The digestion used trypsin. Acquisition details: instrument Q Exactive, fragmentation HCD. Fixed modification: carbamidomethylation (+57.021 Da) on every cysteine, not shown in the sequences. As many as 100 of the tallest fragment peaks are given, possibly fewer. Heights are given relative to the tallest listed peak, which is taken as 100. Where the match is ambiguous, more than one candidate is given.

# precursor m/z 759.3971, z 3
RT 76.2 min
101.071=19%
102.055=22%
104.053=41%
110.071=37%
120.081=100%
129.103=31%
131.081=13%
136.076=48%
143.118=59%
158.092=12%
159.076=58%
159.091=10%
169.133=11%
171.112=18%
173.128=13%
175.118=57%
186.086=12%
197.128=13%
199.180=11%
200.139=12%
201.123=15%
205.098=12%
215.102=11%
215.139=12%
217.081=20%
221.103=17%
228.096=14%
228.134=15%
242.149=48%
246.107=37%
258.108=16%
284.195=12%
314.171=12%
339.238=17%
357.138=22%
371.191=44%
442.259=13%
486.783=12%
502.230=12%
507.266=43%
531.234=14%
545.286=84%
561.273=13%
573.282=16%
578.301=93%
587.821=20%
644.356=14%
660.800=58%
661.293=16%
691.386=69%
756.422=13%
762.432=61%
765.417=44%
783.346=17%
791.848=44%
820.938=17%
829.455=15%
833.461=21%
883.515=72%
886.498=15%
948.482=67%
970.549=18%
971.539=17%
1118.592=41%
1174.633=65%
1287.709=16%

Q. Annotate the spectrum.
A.
y1 175.118
y4 545.286
y7 883.515
y7^2+ 442.259
y8 970.549
y10 1174.633
y10^2+ 587.821
y11 1287.709
y11^2+ 644.356
y13^2+ 765.417
y14^2+ 829.455
b2 159.076
b3 246.107
y1-NH3 158.092
y13-H2O^2+ 756.422
y14-NH3^2+ 820.938
b3-H2O 228.096
b4-H2O 357.138
a2 131.081
internal LLG 284.195
internal PLK 339.238
internal LQE 371.191
internal EMLQ 502.230
Q immonium 101.071
E immonium 102.055
M immonium 104.053
F immonium 120.081

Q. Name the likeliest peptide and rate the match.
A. TGSEMLQELLGFSPLKPLCR [99%]

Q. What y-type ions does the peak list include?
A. y1, y4, y7, y8, y10, y11, y13 and y14.

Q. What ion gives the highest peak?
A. The signal at m/z 120.081 is annotated F immonium: the immonium ion of phenylalanine.